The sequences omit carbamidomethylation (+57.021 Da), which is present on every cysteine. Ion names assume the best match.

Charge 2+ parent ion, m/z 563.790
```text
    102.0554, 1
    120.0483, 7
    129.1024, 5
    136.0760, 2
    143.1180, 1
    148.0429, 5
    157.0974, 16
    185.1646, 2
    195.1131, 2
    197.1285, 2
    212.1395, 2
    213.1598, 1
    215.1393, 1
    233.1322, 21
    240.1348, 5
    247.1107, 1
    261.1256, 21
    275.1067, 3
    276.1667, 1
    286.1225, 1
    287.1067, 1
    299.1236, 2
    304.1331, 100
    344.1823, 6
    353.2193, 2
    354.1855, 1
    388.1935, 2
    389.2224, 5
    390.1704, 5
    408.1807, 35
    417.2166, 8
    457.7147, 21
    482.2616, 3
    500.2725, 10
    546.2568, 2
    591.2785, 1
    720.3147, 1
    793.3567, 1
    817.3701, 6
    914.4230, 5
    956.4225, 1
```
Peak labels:
ion	m/z
imm(E)	102.0554
a2	185.1646
b2	213.1598
y2	276.1667
y8²⁺	457.7147
y5	591.2785
y6	720.3147
y7	817.3701
y8	914.4230
Proposed sequence: VLPPEDAETR - 90%
Mods: none | Formula: C48H79N13O18 | Intensity explained: 13% | Bonds covered: 5 of 9 | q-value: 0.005 | Taxon: Gallus gallus | Residues whose order the peaks leave open: V1-L2, D6-E8, T9-R10

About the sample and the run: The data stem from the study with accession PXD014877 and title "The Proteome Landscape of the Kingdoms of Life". Recorded for this sample: organism: Gallus gallus; fraction: high-pH fraction 7. Enzyme: trypsin. Fragmentation was carried out by HCD, with Q Exactive as the instrument.